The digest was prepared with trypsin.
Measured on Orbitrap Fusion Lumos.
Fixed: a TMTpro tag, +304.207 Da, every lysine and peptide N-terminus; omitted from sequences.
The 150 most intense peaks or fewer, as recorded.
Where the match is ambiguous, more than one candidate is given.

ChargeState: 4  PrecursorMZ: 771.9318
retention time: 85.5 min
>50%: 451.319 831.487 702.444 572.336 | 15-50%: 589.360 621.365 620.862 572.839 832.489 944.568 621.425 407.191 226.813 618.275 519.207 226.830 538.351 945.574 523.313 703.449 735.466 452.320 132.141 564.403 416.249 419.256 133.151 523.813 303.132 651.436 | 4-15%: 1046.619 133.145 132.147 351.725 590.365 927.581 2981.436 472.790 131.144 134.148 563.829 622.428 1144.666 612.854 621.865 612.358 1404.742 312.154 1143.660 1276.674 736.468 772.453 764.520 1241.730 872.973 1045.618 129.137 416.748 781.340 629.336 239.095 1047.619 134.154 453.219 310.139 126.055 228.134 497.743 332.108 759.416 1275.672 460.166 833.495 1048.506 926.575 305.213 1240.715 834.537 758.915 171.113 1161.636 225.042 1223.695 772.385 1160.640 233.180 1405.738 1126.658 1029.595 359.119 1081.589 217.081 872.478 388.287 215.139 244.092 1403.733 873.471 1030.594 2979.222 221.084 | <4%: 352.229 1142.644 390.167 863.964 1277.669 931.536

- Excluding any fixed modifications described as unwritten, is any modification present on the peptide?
  No modifications to list.

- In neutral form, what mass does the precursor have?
  3083.698 Da, calculated as (m/z − 1.00728) × 4.

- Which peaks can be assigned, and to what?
  451.32 is y1 +K; 564.40 is y2 +L; 621.43 is y3 +G; 735.47 is y4 +N; 834.54 is y5 +V; 1046.62 is y7 +PD; 1143.66 is y8 +P; 572.34 is y8^2+; 1240.72 is y9 +P; 620.86 is y9^2+; 419.26 is b1 +N; 589.36 is b3 +LG; 702.44 is b4 +I; 831.49 is b5 +E; 944.57 is b6 +L; 1045.62 is b7 +T; 1160.64 is b8 +D; 1275.67 is b9 +D; 1403.73 is b10 +Q; 1029.60 is y7-NH3; 1223.70 is y9-NH3; 1142.64 is b8-H2O; 171.11 is int. LG; 215.14 is int. LT; 217.08 is int. TD; 228.13 is int. LN; 244.09 is int. DQ; 310.14 is int. PPD; 312.15 is int. PDV; 332.11 is int. TDD; 359.12 is int. DDQ; 407.19 is int. PPPD; 460.17 is int. TDDQ; 305.21 is intact tag; 129.14 is reporter ion; 131.14 is reporter ion; 132.14 is reporter ion; 132.15 is reporter ion; 133.15 is reporter ion; 133.15 is reporter ion; 134.15 is reporter ion; 134.15 is reporter ion; 452.32 is y1 isotope; 572.84 is y8^2+ isotope; 590.37 is b3 isotope; 621.37 is y9^2+ isotope; 621.87 is y9^2+ 2nd isotope; 622.43 is y3 isotope; 703.45 is b4 isotope; 736.47 is y4 isotope; 832.49 is b5 isotope; 833.50 is b5 2nd isotope; 945.57 is b6 isotope; 1030.59 is y7-NH3 isotope; 1047.62 is y7 isotope; 1144.67 is y8 isotope; 1161.64 is b8 isotope; 1276.67 is b9 isotope; 1277.67 is b9 2nd isotope

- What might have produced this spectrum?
  1) NLGIELTDDQLNITPPPDVNGLK, probability 0.99

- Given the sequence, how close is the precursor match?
  From the calculated m/z, 771.9323, an error of -0.6 ppm follows.